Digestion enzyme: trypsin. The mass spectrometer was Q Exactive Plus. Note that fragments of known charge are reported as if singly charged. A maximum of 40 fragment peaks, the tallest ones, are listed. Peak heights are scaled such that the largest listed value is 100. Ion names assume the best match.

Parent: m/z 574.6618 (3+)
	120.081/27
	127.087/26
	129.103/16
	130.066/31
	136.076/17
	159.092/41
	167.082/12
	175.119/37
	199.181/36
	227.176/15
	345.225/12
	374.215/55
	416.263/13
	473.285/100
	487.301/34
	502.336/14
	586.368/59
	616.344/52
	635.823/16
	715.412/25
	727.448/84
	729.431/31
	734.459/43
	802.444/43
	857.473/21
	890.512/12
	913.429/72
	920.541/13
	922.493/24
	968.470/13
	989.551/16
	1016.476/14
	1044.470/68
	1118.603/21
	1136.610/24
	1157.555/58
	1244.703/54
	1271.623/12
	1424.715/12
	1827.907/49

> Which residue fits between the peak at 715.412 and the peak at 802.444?
Taking the difference yields 87.032, in agreement with serine (S), residue mass 87.032.

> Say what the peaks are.
immonium W = 159.092 | y1 = 175.119 | a2 = 199.181 | b2 = 227.176 | y3 = 374.215 | y4 = 473.285 | y5 = 586.368 | b11-H2O++ = 616.344 | y6 = 715.412 | b7 = 734.459 | y7 = 802.444 | b8 = 920.541 | b9-H2O = 989.551 | b10-H2O = 1118.603 | b10 = 1136.610

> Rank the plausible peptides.
LLTHLGVWSEIVAQR (near certain, 99%)